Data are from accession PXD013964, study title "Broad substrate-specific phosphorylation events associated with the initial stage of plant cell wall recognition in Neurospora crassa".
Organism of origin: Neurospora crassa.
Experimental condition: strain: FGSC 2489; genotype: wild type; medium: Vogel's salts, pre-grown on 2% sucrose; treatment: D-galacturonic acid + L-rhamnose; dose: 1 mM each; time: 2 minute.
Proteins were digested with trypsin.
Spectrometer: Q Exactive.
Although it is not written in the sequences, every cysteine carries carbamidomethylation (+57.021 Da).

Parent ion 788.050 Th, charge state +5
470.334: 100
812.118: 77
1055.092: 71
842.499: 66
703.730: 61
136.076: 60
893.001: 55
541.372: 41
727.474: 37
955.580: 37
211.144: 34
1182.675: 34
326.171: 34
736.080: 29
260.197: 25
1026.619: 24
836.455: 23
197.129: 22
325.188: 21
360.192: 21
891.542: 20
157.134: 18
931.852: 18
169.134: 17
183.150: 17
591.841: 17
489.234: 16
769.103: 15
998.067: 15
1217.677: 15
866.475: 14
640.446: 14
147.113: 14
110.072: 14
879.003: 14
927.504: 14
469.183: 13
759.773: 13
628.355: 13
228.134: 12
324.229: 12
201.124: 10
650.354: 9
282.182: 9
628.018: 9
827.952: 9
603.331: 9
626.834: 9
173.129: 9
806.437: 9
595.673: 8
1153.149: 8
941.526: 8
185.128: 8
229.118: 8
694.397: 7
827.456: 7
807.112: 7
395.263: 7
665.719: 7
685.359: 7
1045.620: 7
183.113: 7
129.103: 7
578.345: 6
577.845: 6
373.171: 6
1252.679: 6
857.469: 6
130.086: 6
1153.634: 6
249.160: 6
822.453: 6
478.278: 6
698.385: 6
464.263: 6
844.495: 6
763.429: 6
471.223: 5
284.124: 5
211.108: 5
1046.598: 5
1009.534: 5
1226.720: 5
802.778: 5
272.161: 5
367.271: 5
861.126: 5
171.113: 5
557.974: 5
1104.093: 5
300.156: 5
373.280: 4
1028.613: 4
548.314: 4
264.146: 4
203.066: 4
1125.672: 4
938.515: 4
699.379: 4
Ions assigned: 470.334 is y4, 812.118 is b23³⁺, 1055.092 is b20²⁺, 842.499 is y8, 703.730 is b20³⁺, 136.076 is imm(Y), 893.001 is b17²⁺, 541.372 is y5, 727.474 is y7, 955.580 is y9, 211.144 is int PL, 1182.675 is b11, 326.171 is int PVE, 736.080 is b21³⁺, 260.197 is y2, 1026.619 is y10, 836.455 is b16²⁺, 197.129 is int PV, 325.188 is b3, 891.542 is b8, 157.134 is int AI-CO, 169.134 is int PV-CO, 183.150 is int PL-CO, 591.841 is b11²⁺, 489.234 is int PVEY, 769.103 is b22³⁺, 998.067 is b19²⁺, 1217.677 is b23²⁺, 866.475 is b24³⁺, 640.446 is y6, 147.113 is y1, 110.072 is imm(H), 628.355 is b18³⁺ iso1, 228.134 is b2, 324.229 is int PLI, 201.124 is int TV, 650.354 is int PLNPVE, 282.182 is int APL, 628.018 is b18³⁺, 827.952 is b16-NH3²⁺, 173.129 is int TV-CO, 595.673 is b17³⁺, 1153.149 is b22²⁺, 941.526 is b18²⁺, 185.128 is int AI, 229.118 is int VE, 827.456 is b16-H2O²⁺, 395.263 is int APLI, 665.719 is b19³⁺, 1045.620 is b10, 183.113 is int TV-H2O, 129.103 is y1-H2O, 373.171 is int DSVA, 130.086 is y1-NH3, 211.108 is b2-NH3, 272.161 is int TVA, 171.113 is int VA, 557.974 is b16³⁺, 300.156 is int AID, 373.280 is y3, 203.066 is int DS
Likeliest peptide: LNPSRPLIPGHPPASHLPLNPVEYLTVAIDSVAPLIK [high]
Mods: none; Calculated monoisotopic mass: 3935.2037 Da; Matched intensity: 82%; Cleavages seen: 24 of 36; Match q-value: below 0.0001; From protein: Small ribosomal subunit protein uS7m (rsm7, Q7S6M9); Protein positions: 175-211; Taxon: Neurospora crassa; Residues the ladder does not order: L1-N2, S4-I8, P9-G10, P12-H16, L25-V27